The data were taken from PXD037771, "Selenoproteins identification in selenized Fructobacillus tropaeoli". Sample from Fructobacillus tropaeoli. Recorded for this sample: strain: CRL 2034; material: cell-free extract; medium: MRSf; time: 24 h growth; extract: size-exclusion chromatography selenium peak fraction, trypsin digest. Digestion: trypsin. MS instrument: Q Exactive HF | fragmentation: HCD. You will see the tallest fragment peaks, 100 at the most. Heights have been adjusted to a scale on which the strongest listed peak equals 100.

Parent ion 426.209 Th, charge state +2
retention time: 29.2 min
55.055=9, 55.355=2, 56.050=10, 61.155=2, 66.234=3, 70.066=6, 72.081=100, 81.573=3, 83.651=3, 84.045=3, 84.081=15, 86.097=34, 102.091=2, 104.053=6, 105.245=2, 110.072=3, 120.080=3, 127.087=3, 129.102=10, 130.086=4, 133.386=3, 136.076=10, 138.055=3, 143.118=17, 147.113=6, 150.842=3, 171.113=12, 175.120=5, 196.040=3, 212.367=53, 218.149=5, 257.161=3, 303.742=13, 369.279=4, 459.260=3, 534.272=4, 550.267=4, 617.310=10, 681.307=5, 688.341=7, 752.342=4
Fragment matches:
175.120 y1
550.267 y4
681.307 y5
752.342 y6
171.113 b2
257.161 y2-NH3
617.310 y5-CH4SO
688.341 y6-CH4SO
143.118 a2
72.081 imm. V
84.045 imm. E-H2O
104.053 imm. M
What it could be:
1. VAMEM(+15.99)VR	possible
2. VAM(+15.99)EMVR	unlikely
Protein: DNA gyrase subunit A (gyrA, A0A3F3H0R1)
Residues: 131-137
Protein's organism: Fructobacillus tropaeoli
Precursor neutral mass: 850.403 Da